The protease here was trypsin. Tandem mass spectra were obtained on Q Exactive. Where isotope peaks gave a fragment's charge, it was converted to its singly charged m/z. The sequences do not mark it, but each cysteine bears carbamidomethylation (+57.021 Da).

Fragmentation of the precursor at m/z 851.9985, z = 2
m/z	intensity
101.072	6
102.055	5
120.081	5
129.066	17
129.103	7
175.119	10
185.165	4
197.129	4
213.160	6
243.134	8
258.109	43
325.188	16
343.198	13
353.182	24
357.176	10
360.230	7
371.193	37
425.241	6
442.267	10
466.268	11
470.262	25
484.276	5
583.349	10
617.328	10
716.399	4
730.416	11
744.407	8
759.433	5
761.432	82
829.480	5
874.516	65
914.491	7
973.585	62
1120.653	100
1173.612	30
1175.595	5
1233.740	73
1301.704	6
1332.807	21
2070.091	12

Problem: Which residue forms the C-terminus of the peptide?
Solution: Arginine, symbol R.

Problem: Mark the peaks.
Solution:
* 175.119 = y1 +R
* 761.432 = y6
* 874.516 = y7 +I
* 973.585 = y8 +V
* 1120.653 = y9 +F
* 1233.740 = y10 +L
* 1332.807 = y11 +V
* 129.066 = b2 +GA
* 258.109 = b3 +E
* 371.193 = b4 +I
* 470.262 = b5 +V
* 583.349 = b6 +L
* 730.416 = b7 +F
* 829.480 = b8 +V
* 744.407 = y6-NH3
* 353.182 = b4-H2O
* 101.072 = a2
* 343.198 = a4
* 442.267 = a5
* 185.165 = internal-IV-CO
* 213.160 = internal-IV
* 243.134 = internal-EI
* 360.230 = internal-VLF
* 102.055 = immonium E
* 120.081 = immonium F

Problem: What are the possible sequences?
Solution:
- GAEIVLFVIPTQFLR - 99%